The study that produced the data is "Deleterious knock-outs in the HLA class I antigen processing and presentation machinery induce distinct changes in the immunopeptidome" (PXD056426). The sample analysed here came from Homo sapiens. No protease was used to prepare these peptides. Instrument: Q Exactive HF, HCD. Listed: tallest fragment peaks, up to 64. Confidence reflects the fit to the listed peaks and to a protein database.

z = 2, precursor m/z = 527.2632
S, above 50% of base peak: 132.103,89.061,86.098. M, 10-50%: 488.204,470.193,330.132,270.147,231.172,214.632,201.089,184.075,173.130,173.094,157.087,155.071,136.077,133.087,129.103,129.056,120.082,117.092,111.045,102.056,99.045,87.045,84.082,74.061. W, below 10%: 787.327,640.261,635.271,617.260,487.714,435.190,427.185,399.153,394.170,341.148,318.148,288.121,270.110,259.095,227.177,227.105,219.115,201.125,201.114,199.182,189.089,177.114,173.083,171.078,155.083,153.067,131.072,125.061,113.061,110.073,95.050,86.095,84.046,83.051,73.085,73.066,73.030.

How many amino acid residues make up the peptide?
10 residues in total.

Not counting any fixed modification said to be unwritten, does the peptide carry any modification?
No, none.

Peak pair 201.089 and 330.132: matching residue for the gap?
The gap comes to 129.043. The residue that fits is glutamate (E), residue mass 129.043.

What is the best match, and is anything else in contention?
  AEESAFSTVL, probability 99%

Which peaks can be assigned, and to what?
mz,ion
132.103,y1
231.172,y2
201.089,b2
330.132,b3
488.204,b5
635.271,b6
399.153,b4-H2O
470.193,b5-H2O
617.260,b6-H2O
173.094,a2
270.110,internal-ESA-H2O
288.121,internal-ESA
435.190,internal-ESAF
74.061,immonium T
84.046,immonium E-H2O
86.098,immonium L/I
102.056,immonium E
120.082,immonium F

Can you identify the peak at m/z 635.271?
Identity of m/z 635.271: b6 - the first 6 residues (AEESAF), charge 1+.

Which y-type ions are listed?
y1 and y2.

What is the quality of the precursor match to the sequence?
From the calculated m/z, 527.2586, an error of +8.8 ppm follows.

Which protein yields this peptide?
DmX-like protein 1 (DMXL1, Q9Y485), residues 616 to 625.